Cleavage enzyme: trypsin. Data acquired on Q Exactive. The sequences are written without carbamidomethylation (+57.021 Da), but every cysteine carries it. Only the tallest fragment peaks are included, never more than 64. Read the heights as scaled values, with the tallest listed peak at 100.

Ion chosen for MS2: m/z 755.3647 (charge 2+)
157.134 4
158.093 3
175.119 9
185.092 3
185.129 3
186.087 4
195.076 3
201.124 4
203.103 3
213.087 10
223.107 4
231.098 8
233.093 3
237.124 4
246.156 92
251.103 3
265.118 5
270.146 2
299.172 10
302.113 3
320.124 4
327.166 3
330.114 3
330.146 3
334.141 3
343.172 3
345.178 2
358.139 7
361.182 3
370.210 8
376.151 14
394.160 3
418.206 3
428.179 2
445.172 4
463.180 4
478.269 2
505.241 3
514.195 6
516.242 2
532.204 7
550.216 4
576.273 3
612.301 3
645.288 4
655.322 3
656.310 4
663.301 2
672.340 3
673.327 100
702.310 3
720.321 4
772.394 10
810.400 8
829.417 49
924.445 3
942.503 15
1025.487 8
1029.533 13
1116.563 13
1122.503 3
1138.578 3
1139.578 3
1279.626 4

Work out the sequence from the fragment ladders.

The neutral mass of the precursor (m/z 755.3647, 2+) is 1508.715 Da.

For the y series, read from the C-terminus and start from water plus a proton (19.018):
y1 175.119: +156.101 = R
y2 246.156: +71.037 = A
y3 361.182: +115.026 = maybe D
y4 418.206: +57.024 = G
y5 505.241: +87.035 = S
y6 576.273: +71.032 = A
y7 673.327: +97.054 = P
y8 772.394: +99.067 = V
y9 829.417: +57.023 = G
y10 942.503: +113.086 = L/I
y11 1029.533: +87.030 = S
y12 1116.563: +87.030 = S
y13 1279.626: +163.063 = Y
Remainder from the last y ion to MH+: 230.10 = a gap that may be E + T, or M + V (this step gives no order)

b ladder, starting at 1.007 for a proton, read from the N-terminus:
b2 231.098: +230.091 = a gap that may be E + T, or M + V (this step gives no order)
b3 394.160: +163.062 = Y

What the steps support is <230.091>YSSLGVPASG<115.026>AR; they leave the rest open. I and L are not distinguished.

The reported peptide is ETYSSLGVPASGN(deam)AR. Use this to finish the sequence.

Gap 230.091 -> ET (230.090)
Gap 115.026 -> N(deam) (115.027)
Calculated mass 1508.711 Da; observed 1508.715 Da.

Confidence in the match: 99%
Fragment assignments:
158.093	y1-NH3
175.119	y1
201.124	internal SL
203.103	a2
213.087	b2-H2O
223.107	internal YS-CO
231.098	b2
233.093	internal YS-H2O
237.124	internal TY-CO
246.156	y2
251.103	internal YS
265.118	internal TY
343.172	y3-H2O
345.178	internal SSLG
361.182	y3
376.151	b3-H2O
394.160	b3
418.206	y4
428.179	internal PASGN(deam)
463.180	b4-H2O
505.241	y5
550.216	b5-H2O
576.273	y6
655.322	y7-H2O
663.301	b6-H2O
673.327	y7
720.321	b7-H2O
772.394	y8
829.417	y9
942.503	y10
1029.533	y11
1116.563	y12
1279.626	y13